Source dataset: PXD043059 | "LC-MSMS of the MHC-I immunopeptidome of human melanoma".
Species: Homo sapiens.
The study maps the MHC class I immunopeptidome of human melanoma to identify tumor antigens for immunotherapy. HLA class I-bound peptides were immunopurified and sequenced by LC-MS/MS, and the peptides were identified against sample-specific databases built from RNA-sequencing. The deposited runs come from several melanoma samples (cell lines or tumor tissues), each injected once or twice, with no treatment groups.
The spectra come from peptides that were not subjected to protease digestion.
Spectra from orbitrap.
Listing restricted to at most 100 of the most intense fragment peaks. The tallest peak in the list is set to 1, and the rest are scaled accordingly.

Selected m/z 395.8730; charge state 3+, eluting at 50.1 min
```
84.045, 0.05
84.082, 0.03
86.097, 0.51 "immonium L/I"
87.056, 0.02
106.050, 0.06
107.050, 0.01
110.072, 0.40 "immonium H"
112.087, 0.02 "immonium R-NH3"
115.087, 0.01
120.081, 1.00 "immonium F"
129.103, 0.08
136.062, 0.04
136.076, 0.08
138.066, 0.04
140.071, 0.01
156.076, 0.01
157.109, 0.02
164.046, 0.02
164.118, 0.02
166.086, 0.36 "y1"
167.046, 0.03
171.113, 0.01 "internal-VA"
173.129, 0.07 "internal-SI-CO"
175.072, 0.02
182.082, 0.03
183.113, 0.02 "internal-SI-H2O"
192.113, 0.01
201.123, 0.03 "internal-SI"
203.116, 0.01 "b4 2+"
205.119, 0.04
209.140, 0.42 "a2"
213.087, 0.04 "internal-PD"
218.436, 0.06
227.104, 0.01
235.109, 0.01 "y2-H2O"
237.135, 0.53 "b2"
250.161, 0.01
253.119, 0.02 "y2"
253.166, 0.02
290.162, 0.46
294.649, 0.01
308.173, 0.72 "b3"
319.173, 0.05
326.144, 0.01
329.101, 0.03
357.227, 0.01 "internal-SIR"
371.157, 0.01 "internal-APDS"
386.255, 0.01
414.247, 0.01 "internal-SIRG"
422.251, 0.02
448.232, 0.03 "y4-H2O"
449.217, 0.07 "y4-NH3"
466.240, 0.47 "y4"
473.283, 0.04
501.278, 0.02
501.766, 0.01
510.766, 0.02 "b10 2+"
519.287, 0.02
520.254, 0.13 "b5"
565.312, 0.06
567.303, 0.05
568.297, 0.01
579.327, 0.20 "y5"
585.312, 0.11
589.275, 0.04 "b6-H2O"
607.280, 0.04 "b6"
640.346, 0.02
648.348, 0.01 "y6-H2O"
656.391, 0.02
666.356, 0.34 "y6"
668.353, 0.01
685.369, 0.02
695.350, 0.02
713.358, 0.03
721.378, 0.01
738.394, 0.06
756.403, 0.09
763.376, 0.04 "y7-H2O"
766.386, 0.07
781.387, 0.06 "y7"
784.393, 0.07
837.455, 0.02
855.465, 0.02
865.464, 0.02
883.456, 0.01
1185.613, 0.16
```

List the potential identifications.
HVAPDSIRGSF (99%)

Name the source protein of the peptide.
Nucleoside diphosphate kinase 6 (NME6, O75414), residues 109 to 119.

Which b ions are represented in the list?
b2, b3, b4, b5, b6 and b10.

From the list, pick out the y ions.
y1, y2, y4, y5, y6 and y7.